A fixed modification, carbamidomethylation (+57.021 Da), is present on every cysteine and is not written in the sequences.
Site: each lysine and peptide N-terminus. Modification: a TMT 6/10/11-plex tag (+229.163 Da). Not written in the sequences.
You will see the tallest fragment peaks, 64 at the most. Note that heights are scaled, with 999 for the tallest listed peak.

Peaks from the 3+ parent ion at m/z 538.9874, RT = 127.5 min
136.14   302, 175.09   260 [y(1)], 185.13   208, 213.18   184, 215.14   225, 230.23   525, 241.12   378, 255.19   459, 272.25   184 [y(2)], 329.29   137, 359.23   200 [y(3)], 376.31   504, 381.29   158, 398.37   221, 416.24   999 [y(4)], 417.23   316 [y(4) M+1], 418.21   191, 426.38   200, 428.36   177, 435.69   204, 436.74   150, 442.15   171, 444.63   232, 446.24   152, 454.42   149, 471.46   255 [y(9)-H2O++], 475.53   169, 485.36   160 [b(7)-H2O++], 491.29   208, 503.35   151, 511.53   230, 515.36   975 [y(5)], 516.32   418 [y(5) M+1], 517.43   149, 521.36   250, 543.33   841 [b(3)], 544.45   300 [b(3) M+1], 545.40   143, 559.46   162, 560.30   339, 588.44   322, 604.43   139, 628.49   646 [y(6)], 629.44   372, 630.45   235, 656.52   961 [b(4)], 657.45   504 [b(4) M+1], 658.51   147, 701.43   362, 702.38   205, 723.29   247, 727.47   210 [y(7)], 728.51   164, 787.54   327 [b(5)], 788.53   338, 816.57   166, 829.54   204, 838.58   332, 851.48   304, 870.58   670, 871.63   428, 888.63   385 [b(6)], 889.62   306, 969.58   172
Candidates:
- ALELMTVLVGSPR (0.99)
PTMs: only the fixed ones; Intensity explained: 40%; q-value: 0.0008; Source protein: Galactokinase (GALK1, P51570); Protein's organism: Homo sapiens; Precursor neutral mass: 1613.940 Da; Termini: one end was not made by the enzyme; Order not fixed by the main ion series: A1-E3

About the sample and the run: The sample under study is from Homo sapiens. Digest: trypsin. Instrument: Orbitrap Fusion (fragmentation by HCD). Low-resolution MS/MS; allow 0.5 m/z on fragment masses.